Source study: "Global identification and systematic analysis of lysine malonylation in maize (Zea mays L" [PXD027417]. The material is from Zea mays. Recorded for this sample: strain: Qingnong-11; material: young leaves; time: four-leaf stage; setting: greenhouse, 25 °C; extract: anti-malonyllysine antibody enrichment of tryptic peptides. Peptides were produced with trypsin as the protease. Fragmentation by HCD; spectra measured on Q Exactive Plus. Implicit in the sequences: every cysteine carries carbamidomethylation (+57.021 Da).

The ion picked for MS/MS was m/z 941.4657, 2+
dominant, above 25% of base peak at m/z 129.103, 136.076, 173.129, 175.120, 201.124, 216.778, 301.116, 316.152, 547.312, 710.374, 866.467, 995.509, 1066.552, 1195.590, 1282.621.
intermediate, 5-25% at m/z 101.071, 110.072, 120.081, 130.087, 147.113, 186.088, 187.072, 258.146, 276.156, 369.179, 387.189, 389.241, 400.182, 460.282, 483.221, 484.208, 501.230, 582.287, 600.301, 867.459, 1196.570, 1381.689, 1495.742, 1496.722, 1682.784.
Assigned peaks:
mz,ion
147.113,y1 +K
276.156,y2 +E
389.241,y3 +L
460.282,y4 +A
547.312,y5 +S
710.374,y6 +Y
866.467,y8 +GV
995.509,y9 +E
1066.552,y10 +A
1195.590,y11 +E
1282.621,y12 +S
1381.689,y13 +V
1495.742,y14 +N
201.124,b2 +TV
316.152,b3 +D
387.189,b4 +A
501.230,b5 +N
600.301,b6 +V
129.103,y1-H2O
130.087,y1-NH3
258.146,y2-H2O
369.179,b4-H2O
483.221,b5-H2O
484.208,b5-NH3
582.287,b6-H2O
173.129,a2
186.088,AN internal
187.072,DA internal
301.116,DAN internal
400.182,VDAN internal
136.076,immonium Y
867.459,y8 isotope
1496.722,y14 isotope
Proposed peptides:
#1 TVDANVSEAEGVYSALEK (99%)
Formula: C80H128N20O32
Calculated monoisotopic mass: 1880.9004 Da
Precursor error: +8.8 ppm
Backbone bonds with an ion: 15 of 17
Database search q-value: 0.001
Order not shown by the fragments: T1-V2, G11-V12